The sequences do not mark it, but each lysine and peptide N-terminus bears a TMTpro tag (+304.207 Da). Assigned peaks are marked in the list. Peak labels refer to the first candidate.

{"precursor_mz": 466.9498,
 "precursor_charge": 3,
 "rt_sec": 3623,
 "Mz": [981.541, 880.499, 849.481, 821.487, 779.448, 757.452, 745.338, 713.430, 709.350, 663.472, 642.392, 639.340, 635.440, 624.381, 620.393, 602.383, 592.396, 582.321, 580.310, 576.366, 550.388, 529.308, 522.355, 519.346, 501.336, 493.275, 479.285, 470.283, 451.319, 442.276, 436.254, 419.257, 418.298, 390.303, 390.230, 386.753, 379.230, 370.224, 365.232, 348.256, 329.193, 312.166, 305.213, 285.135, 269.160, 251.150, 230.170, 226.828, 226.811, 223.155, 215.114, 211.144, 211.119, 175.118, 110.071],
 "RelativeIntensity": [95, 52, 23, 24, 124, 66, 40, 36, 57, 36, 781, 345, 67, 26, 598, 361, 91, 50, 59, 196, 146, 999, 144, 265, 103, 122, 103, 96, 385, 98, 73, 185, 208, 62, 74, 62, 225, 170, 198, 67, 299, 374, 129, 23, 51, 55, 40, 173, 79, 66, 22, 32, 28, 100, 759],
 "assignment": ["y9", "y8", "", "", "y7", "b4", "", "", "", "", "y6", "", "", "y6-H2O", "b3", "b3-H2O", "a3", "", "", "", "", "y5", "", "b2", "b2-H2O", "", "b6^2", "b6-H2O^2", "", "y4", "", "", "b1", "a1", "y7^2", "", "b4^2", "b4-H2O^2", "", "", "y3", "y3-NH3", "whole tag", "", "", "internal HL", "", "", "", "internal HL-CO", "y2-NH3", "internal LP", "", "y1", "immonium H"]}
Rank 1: LTTHLSLPGR
Match confidence: 0.99
Other possibilities: n/a
Mods: only the fixed ones
Calculated monoisotopic mass: 1397.8315 Da
Explained intensity: 70%
Bonds covered: 8 of 9
Source protein: Ribonuclease G (cafA, Q6MGS1)
Protein positions: 134-143
Species: Bdellovibrio bacteriovorus
Order not fixed by the main ion series: P8-G9

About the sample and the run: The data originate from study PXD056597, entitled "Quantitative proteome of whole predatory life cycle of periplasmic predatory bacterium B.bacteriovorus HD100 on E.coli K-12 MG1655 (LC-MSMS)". Sample from Bdellovibrio bacteriovorus HD100. Sample conditions: strain: HD100 and K-12 MG1655; material: cell pellet; genotype: wild type; medium: Ca/HEPES buffer. The enzyme used for digestion was trypsin. What were the spectra measured on? Orbitrap Fusion Lumos.